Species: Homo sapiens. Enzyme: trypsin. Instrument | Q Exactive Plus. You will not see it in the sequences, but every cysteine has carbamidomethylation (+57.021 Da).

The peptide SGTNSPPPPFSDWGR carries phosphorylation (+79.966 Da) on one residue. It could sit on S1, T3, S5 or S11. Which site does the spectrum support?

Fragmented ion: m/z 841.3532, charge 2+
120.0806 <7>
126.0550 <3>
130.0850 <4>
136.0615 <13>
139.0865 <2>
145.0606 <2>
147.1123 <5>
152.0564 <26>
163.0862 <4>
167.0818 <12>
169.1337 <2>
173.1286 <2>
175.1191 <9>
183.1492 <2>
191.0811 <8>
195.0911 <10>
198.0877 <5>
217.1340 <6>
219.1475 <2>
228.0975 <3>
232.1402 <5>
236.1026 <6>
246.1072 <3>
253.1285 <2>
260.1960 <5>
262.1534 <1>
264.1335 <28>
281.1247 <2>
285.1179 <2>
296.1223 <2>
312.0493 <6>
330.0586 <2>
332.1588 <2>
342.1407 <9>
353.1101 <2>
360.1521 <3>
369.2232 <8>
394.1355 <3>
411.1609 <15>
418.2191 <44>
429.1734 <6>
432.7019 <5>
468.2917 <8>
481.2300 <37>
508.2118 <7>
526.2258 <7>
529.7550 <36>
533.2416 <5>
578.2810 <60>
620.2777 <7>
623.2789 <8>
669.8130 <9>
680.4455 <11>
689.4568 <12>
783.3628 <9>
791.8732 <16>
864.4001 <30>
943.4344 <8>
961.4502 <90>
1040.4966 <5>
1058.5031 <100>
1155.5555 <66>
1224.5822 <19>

Judged by b3 at 246.1072 and b4 at 360.1521, the fit is to S5 and not to T3. The signal assigned to b2 at 145.0606, b3 at 246.1072 and b4 at 360.1521 is compatible with S5 and not with S1. Putting the modification on S5 matches y8 at 961.4502, y9 at 1058.5031 and y10 at 1155.5555; putting it on S11 does not. S5 is the site: SGTNS[+79.9663]PPPPFSDWGR.

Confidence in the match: high
Marked peaks: 120.08 -> F immonium | 145.06 -> b2 | 175.12 -> y1 | 228.10 -> b3-H2O | 232.14 -> y2 | 246.11 -> b3 | 332.16 -> PFS internal | 342.14 -> b4-H2O | 360.15 -> b4 | 418.22 -> y3 | 429.17 -> b5-H3PO4 | 432.70 -> y7 2+ | 481.23 -> y8 2+ | 526.23 -> b6-H3PO4 | 529.76 -> y9 2+ | 533.24 -> y4 | 578.28 -> y10 2+ | 620.28 -> y5 | 623.28 -> b7-H3PO4 | 669.81 -> y12-H3PO4 2+ | 864.40 -> y7 | 943.43 -> y8-H2O | 961.45 -> y8 | 1040.50 -> y9-H2O | 1058.50 -> y9 | 1155.56 -> y10 | 1224.58 -> y11-H3PO4